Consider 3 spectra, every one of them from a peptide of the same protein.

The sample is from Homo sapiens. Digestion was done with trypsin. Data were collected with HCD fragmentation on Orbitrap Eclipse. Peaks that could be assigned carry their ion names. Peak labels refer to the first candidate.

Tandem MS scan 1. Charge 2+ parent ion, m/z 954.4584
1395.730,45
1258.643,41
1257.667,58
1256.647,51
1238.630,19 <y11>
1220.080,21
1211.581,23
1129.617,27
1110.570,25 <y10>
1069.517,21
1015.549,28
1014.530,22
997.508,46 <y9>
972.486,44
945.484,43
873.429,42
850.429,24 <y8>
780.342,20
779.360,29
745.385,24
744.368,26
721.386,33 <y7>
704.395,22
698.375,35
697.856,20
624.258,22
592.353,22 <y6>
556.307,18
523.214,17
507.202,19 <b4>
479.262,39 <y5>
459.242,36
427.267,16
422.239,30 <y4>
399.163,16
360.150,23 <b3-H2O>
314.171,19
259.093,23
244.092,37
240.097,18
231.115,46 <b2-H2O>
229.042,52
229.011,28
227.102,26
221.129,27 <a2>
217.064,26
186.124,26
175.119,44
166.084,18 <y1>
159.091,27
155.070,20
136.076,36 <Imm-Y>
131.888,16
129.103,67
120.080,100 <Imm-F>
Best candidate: FTEEYQLFEELGKGAF (very strong)

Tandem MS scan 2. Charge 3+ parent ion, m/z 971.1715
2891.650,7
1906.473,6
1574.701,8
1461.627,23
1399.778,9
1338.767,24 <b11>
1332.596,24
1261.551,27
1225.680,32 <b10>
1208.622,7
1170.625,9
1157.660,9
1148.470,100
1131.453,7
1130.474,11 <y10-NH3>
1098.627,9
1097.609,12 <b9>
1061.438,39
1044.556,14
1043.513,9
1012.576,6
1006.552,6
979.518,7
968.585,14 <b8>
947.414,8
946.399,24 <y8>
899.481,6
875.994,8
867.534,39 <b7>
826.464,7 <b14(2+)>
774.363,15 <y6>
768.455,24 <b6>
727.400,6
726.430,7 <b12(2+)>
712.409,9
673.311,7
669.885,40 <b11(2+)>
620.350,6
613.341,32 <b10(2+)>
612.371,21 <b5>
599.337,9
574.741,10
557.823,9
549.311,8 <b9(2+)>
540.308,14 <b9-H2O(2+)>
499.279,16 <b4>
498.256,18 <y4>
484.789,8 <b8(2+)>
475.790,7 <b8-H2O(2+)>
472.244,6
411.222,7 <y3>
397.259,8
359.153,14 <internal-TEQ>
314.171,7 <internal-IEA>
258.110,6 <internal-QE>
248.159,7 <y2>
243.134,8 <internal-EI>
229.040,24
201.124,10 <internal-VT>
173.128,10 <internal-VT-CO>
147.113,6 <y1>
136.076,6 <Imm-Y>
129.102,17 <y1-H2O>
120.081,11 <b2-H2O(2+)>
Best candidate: KQEIIK[Formyl]VTEQLIEAISNGDFESYTK (strong)

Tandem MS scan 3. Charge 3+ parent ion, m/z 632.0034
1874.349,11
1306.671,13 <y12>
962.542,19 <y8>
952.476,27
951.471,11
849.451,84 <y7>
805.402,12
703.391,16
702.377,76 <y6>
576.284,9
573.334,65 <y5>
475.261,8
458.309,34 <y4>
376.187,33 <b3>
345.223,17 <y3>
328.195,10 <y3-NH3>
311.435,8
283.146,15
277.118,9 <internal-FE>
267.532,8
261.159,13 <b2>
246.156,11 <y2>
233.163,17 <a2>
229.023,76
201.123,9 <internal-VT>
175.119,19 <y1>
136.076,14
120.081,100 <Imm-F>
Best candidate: IFDLVTGGELFEDIVAR (very strong)

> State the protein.
Calcium/calmodulin-dependent protein kinase type II subunit alpha (CAMK2A, Q9UQM7).

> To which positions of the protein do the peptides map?
FTEEYQLFEELGKGAF (9-24), IFDLVTGGELFEDIVAR (88-104), KQEIIKVTEQLIEAISNGDFESYTK (347-371).

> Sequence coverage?
They cover 12% of the protein, 58 of its 478 residues.